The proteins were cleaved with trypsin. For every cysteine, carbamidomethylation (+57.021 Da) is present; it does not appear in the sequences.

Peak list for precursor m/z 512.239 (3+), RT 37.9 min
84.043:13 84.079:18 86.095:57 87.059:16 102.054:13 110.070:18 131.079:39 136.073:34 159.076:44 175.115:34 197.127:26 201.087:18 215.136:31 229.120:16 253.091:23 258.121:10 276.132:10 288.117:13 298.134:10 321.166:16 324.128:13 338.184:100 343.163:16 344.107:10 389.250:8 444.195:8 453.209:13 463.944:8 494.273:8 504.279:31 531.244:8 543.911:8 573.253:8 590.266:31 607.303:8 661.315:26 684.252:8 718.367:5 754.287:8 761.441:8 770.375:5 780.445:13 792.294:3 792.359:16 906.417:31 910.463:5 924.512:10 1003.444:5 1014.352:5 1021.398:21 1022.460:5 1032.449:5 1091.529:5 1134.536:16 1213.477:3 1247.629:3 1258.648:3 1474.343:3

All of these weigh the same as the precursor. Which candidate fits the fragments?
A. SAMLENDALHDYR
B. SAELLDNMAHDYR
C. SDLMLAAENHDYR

SAELLDNMAHDYR, candidate B.

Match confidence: confident
Peak assignments: imm. E-H2O = 84.043; imm. L/I = 86.095; imm. E = 102.054; imm. H = 110.070; a2 = 131.079; b2 = 159.076; y1 = 175.115; int AE = 201.087; int LD = 229.120; int HD = 253.091; b3 = 288.117; y2-NH3 = 321.166; int AHD = 324.128; y2 = 338.184; int LDN = 343.163; y3 = 453.209; y4-NH3 = 573.253; y4 = 590.266; y5 = 661.315; y6 = 792.359; y7 = 906.417; y8-H2O = 1003.444; y8 = 1021.398; y9 = 1134.536; y10 = 1247.629